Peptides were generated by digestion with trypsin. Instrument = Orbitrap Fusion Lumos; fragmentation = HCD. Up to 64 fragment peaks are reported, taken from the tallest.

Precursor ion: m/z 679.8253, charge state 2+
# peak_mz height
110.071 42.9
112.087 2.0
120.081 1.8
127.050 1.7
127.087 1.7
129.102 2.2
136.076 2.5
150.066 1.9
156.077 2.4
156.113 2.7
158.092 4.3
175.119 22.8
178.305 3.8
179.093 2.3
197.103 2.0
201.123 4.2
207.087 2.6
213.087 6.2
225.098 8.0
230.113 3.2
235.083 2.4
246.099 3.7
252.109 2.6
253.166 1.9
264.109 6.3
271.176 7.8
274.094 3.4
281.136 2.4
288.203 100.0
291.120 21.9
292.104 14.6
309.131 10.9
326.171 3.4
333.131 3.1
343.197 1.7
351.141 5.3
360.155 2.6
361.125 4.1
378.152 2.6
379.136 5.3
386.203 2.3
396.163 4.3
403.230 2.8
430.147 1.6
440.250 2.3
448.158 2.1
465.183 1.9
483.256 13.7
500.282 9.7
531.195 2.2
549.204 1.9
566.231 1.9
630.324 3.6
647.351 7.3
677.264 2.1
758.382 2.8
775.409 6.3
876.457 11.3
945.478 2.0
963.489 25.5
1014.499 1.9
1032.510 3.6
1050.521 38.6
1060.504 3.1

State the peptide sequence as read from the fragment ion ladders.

For precursor m/z 679.8253 and charge 2+: neutral mass 1357.636 Da.

y ladder (C-terminus first), start = water + proton (19.018):
y1 175.119: +156.101 = R
y2 288.203: +113.084 = L/I
y3 403.230: +115.027 = D
y4 500.282: +97.052 = P
y5 647.351: +147.069 = F
y6 775.409: +128.058 = Q
y7 876.457: +101.048 = T
y8 963.489: +87.032 = S
y9 1050.521: +87.032 = S
Spacing between the final y ion and MH+: 308.12 = residues not identified by this step

b series read N-terminus first; origin at a proton (1.007):
b 309.131: +308.124 = residues not identified by this step
b 396.163: +87.032 = S

Together the steps give [gap 308.124]SSTQFPDLR, with each open stretch written as its mass. Read L as L or I.

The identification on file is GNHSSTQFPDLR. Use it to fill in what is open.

308.124: GNH, 308.123 by calculation
Total: 1357.637 Da calculated, 1357.636 Da from the precursor.

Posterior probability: 99%
Labelled peaks: 110.071 is immonium H, 112.087 is immonium R-NH3, 120.081 is immonium F, 158.092 is y1-NH3, 175.119 is y1, 197.103 is HS-CO internal, 207.087 is HS-H2O internal, 213.087 is PD internal, 225.098 is HS internal, 230.113 is TQ internal, 252.109 is NH internal, 271.176 is y2-NH3, 281.136 is a3, 288.203 is y2, 291.120 is b3-H2O, 292.104 is b3-NH3, 309.131 is b3, 326.171 is PDL internal, 360.155 is FPD internal, 378.152 is b4-H2O, 379.136 is b4-NH3, 386.203 is y3-NH3, 396.163 is b4, 403.230 is y3, 465.183 is b5-H2O, 483.256 is y4-NH3, 500.282 is y4, 566.231 is b6-H2O, 630.324 is y5-NH3, 647.351 is y5, 758.382 is y6-NH3, 775.409 is y6, 876.457 is y7, 945.478 is y8-H2O, 963.489 is y8, 1032.510 is y9-H2O, 1050.521 is y9